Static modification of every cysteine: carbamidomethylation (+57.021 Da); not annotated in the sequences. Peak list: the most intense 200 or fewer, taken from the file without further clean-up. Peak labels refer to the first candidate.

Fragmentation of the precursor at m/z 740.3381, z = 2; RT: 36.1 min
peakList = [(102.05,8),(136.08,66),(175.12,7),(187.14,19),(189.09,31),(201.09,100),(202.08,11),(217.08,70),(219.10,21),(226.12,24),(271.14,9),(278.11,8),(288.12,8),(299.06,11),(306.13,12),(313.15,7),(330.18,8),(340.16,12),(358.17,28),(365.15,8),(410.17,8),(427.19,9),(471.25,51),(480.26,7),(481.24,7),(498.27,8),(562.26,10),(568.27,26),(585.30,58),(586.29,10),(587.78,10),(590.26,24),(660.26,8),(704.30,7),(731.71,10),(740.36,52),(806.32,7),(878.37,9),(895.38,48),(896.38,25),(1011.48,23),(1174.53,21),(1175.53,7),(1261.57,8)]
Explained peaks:
* 219.10 = y2+
* 306.13 = y3+
* 895.38 = y8+
* 358.17 = b2+
* 471.25 = b3+
* 585.30 = b4+
* 1011.48 = b8+
* 587.78 = b9++
* 1261.57 = b10+
* 201.09 = y2-H2O+
* 288.12 = y3-H2O+
* 340.16 = b2-H2O+
* 568.27 = b4-NH3+
* 330.18 = a2+
* 189.09 = internal SE-CO
* 202.08 = internal SN
* 217.08 = internal SE
* 226.12 = internal PQ
* 278.11 = internal NY
* 313.15 = internal PQS
* 365.15 = internal SNY
* 427.19 = internal NPQS
* 590.26 = internal PQSNY
* 102.05 = imm(E)
* 136.08 = imm(Y)
* 896.38 = y8+ 13C
Match: DK(+114.04)LNPQSNYSEA
Conf.: near certain, 99%
Modified residues: a diglycine remnant of ubiquitin on K2
Molecular formula: C61H94N18O25
Calculated mass: 1478.6638 Da
Explained intensity: 76%
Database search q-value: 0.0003
Organism: Mus musculus
Neutral mass: 1478.662 Da

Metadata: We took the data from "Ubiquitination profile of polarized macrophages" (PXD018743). Origin (species): Mus musculus. Protease: trypsin. Instrument and fragmentation method: Q Exactive, HCD.